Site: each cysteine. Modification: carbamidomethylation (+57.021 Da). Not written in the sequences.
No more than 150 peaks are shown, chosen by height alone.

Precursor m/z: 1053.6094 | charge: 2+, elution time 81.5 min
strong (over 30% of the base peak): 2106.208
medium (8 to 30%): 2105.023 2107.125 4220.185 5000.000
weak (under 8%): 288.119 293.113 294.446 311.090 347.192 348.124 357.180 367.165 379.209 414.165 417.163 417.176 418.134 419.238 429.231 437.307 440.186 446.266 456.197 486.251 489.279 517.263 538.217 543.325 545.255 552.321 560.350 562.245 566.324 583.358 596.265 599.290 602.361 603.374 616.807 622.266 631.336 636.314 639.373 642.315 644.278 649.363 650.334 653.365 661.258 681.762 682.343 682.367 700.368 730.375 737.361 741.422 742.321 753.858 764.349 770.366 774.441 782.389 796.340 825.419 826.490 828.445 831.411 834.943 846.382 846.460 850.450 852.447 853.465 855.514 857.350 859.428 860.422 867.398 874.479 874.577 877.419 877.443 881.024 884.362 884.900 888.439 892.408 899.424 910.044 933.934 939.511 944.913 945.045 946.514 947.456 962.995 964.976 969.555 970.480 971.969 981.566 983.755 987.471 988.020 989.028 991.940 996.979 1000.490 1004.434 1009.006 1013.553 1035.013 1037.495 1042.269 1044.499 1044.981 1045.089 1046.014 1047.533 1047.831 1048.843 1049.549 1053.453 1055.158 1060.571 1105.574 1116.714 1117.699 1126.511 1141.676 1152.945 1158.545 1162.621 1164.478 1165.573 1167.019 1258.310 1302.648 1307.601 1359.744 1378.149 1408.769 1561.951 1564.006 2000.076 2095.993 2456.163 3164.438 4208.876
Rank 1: ASEEKPPILILNIEIVEAK, 90%
Modifications: none; Molecular formula: C96H164N22O30; Calculated monoisotopic mass: 2105.1984 Da; Mass error: +2.8 ppm; Backbone bonds with an ion: 11 of 18; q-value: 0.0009; Neutral mass: 2105.204 Da; Stretches of unproven order: A1-E3, P7-I8, I10-N12, I13-E14, A18-K19
Annotated peaks: 288.119 [b3]; 347.192 [y3]; 417.163 [b4]; 429.231 [y4-NH3]; 446.266 [y4]; 517.263 [a5]; 545.255 [b5]; 642.315 [b6]; 653.365 [b12²⁺]; 774.441 [b14²⁺]; 852.447 [b8]; 910.044 [y16²⁺]; 945.045 [b17²⁺]; 1045.089 [parent-NH3²⁺]; 1141.676 [y10]; 1561.951 [y14]; 2106.208 [parent]

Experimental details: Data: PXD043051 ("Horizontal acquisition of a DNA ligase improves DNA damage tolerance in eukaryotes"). Sample organism: Adineta vaga. Protease used: trypsin. The data come from timsTOF Pro.